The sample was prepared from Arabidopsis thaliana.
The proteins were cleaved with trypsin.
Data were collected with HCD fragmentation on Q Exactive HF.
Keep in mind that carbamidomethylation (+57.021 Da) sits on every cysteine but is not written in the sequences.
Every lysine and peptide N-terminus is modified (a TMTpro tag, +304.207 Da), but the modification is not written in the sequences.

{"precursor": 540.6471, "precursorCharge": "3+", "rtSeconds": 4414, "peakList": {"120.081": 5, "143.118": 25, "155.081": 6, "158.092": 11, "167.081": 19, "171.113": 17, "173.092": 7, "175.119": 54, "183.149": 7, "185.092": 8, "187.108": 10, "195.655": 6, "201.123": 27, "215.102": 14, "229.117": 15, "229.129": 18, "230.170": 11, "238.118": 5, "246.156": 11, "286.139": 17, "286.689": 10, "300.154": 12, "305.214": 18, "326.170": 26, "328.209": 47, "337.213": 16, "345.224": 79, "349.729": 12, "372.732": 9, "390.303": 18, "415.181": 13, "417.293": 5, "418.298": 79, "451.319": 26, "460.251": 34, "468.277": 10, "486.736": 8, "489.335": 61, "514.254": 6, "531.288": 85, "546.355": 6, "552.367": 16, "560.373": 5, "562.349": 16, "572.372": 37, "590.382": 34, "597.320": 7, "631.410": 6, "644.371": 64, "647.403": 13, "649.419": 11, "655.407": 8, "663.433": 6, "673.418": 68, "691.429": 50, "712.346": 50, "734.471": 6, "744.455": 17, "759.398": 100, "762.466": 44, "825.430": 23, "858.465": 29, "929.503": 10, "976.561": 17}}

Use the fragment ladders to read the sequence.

From precursor m/z 540.6471 and charge 3+, the neutral mass comes to 1618.919 Da.

y series, read from the C-terminus, starting from water plus a proton (19.018):
y1 175.119: +156.101 = R
y2 246.156: +71.037 = A
y3 345.224: +99.068 = V
y4 460.251: +115.027 = D
y5 531.288: +71.037 = A
y6 644.371: +113.083 = L/I
y7 759.398: +115.027 = D
y8 858.465: +99.067 = V
y9 929.503: +71.038 = A
Last y -> MH+ (whole peptide): 690.42 = a gap, not read here

b ions, from the N-terminus, starting at a proton (1.007):
b1 418.298: +417.291 = L/I with the terminal +304.21
b2 489.335: +71.037 = A
b3 590.382: +101.047 = T
b4 691.429: +101.047 = T
b5 762.466: +71.037 = A
b7 976.561: +214.095 = possibly D + V

IATTAVDIADVAR, calculated mass 1618.921 Da, is the peptide that was matched. The steps do not tell L from I, so the letters chosen there are not shown by the ladders.

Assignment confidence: 99%
Assigned peaks:
* 143.118 = int(AV-CO)
* 155.081 = int(AT-H2O)
* 158.092 = y1-NH3
* 171.113 = int(AV)
* 173.092 = int(AT)
* 175.119 = y1
* 187.108 = int(VD-CO)
* 201.123 = int(DI-CO)
* 215.102 = int(VD)
* 229.117 = int(DI)
* 229.129 = y2-NH3
* 246.156 = y2
* 286.139 = int(AVD)
* 300.154 = int(DIA)
* 305.214 = tag ion
* 345.224 = y3
* 390.303 = a1
* 415.181 = int(DIAD)
* 418.298 = b1
* 460.251 = y4
* 489.335 = b2
* 531.288 = y5
* 572.372 = b3-H2O
* 590.382 = b3
* 644.371 = y6
* 663.433 = a4
* 673.418 = b4-H2O
* 691.429 = b4
* 734.471 = a5
* 744.455 = b5-H2O
* 759.398 = y7
* 762.466 = b5
* 858.465 = y8
* 929.503 = y9
* 976.561 = b7